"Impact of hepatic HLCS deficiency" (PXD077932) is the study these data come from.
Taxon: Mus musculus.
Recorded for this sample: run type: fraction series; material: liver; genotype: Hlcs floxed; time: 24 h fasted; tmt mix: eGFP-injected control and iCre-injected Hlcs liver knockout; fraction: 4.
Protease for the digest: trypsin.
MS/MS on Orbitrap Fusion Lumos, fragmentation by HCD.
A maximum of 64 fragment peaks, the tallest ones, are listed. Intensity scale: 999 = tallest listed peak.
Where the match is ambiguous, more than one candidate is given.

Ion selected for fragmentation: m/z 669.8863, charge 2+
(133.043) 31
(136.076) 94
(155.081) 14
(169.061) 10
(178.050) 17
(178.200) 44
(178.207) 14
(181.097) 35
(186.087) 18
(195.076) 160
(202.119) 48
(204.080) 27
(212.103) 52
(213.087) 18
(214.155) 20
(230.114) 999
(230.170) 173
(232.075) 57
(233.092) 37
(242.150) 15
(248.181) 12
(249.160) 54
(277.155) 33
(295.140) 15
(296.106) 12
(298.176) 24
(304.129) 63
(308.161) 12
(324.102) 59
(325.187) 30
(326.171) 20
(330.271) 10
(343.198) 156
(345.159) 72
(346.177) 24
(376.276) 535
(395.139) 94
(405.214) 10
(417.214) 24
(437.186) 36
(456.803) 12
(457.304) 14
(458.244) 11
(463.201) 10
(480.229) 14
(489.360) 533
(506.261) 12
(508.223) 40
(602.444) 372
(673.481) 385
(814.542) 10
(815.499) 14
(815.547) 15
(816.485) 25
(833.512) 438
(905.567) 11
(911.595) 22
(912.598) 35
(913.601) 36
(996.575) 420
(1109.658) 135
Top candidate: TQIYC[Carbamidomethyl]ALLK[TMT6plex] (0.99)
Mods: carbamidomethylation on C5 and a TMT 6/10/11-plex tag on K9
Chemical formula: C58[13C]4H104N13[15N]O16S
Precursor error: +0.0 ppm
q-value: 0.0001
From protein: Aldehyde oxidase 3 (Aox3, G3X982)
Species: Mus musculus
Neutral mass: 1337.758 Da
Assignments:
- 230.11: b2
- 376.28: y1
- 489.36: y2
- 833.51: y5
- 996.58: y6
- 673.48: y4
- 602.44: y3
- 230.17: whole tag
- 343.20: b3
- 1109.66: y7
- 136.08: imm Y
- 395.14: int(YC[Carbamidomethyl]A)
- 345.16: int(C[Carbamidomethyl]AL)
- 324.10: int(YC[Carbamidomethyl])
- 232.08: int(C[Carbamidomethyl]A)
- 249.16: int(IY-CO)
- 212.10: b2-H2O
- 202.12: a2
- 508.22: int(IYC[Carbamidomethyl]A)
- 437.19: int(IYC[Carbamidomethyl])
- 277.16: int(IY)
- 133.04: imm C(cam)
- 325.19: b3-H2O
- 204.08: int(C[Carbamidomethyl]A-CO)
- 816.49: y5-NH3
- 214.16: int(QI-CO)
- 326.17: b3-NH3
- 213.09: b2-NH3
- 242.15: int(QI)
- 506.26: b4
- 296.11: int(YC[Carbamidomethyl]-CO)
- 458.24: int(C[Carbamidomethyl]ALL)
- 405.21: int(QIY)